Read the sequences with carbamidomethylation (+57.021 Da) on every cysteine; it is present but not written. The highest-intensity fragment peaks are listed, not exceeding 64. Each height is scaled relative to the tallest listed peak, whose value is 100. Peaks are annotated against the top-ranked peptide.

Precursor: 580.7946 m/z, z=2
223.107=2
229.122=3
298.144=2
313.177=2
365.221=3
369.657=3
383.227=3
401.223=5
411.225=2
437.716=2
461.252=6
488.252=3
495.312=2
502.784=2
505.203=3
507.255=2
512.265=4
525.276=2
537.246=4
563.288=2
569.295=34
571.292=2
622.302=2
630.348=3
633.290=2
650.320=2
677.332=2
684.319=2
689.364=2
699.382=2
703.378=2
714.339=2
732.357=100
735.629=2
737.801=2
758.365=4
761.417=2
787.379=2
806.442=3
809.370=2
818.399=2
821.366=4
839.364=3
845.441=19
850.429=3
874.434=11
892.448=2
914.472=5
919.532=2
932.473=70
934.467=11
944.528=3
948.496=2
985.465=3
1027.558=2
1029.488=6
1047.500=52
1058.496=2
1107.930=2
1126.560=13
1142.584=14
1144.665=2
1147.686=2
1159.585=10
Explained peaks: y3+ +YTK (411.23), y5+ +GT (569.30), y6+ +Y (732.36), y7+ +L (845.44), y8+ +S (932.47), y9+ +D (1047.50), y9-H2O+ (1029.49)
Proposed sequence: LDSLYGTYTK (prob. 99%)
Molecular formula: C53H81N11O18; Monoisotopic mass: 1159.5761 Da; From protein: 60S ribosomal protein L4-1 (AM587_10014939, W2ML05); Location: 265-274; Neutral mass: 1159.575 Da

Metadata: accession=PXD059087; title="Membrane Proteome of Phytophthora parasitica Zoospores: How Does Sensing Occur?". The sample derives from Phytophthora nicotianae. The study asks which membrane proteins of Phytophthora parasitica zoospores could mediate environmental sensing, and whether they are polarized between flagella and cell body. Flagella and cell bodies were separated by vortexing, enriched for membrane proteins, gel-fractionated into bands and analysed by label-free LC-MS/MS in four biological replicates per fraction. The digest was prepared with trypsin. Spectrometer: timsTOF Pro.